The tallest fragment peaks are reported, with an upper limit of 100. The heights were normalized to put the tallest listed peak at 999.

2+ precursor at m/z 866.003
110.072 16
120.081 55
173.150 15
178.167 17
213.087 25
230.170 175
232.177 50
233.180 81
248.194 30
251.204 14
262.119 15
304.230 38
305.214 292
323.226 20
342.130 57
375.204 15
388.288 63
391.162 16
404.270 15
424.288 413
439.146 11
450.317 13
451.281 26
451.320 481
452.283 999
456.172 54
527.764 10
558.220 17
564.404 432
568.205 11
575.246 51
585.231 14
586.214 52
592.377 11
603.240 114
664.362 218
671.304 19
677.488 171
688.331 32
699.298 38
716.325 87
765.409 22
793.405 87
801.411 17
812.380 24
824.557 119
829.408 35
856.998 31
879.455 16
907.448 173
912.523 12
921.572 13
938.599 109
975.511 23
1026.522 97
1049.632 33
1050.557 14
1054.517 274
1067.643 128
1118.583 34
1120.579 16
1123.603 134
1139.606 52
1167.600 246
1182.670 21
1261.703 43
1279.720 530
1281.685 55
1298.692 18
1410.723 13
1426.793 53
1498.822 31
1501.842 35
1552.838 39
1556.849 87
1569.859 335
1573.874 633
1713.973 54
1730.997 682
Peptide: [TMTpro]-FPDENFILK[TMTpro] (high, 99%)
Modifications: a TMTpro tag on the N-terminus and a TMTpro tag on K9 | Theoretical neutral mass: 1729.9900 Da | Explained intensity: 71% | Protein match: Peptidyl-prolyl cis-trans isomerase (LOC103049223, A0A9F2WIA8) | Precursor neutral mass: 1729.991 Da
Peak annotations:
  120.081 imm F
  213.087 internal PD
  262.119 internal NF
  305.214 cleaved tag
  342.130 internal PDE
  375.204 internal NFI
  391.162 internal ENF
  404.270 y4-NH3²⁺
  424.288 a1
  451.320 y1
  452.283 b1
  456.172 internal PDEN
  564.404 y2
  603.240 internal PDENF
  664.362 b3
  677.488 y3
  716.325 internal PDENFI
  765.409 a4
  793.405 b4
  824.557 y4
  856.998 precursor-H2O²⁺
  879.455 a5
  907.448 b5
  921.572 y5-NH3
  938.599 y5
  1026.522 a6
  1049.632 y6-H2O
  1054.517 b6
  1067.643 y6
  1139.606 a7
  1167.600 b7
  1182.670 y7
  1261.703 y8-H2O
  1279.720 y8
  1730.997 precursor

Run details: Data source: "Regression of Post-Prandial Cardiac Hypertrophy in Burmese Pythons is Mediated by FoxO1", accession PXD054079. The biological source of the sample is Python bivittatus. Proteolysis was carried out with trypsin. Measurements were performed with Q Exactive HF-X as the instrument. These are deconvoluted peaks, so an ion of higher charge, the precursor included, can appear at its 1+ m/z.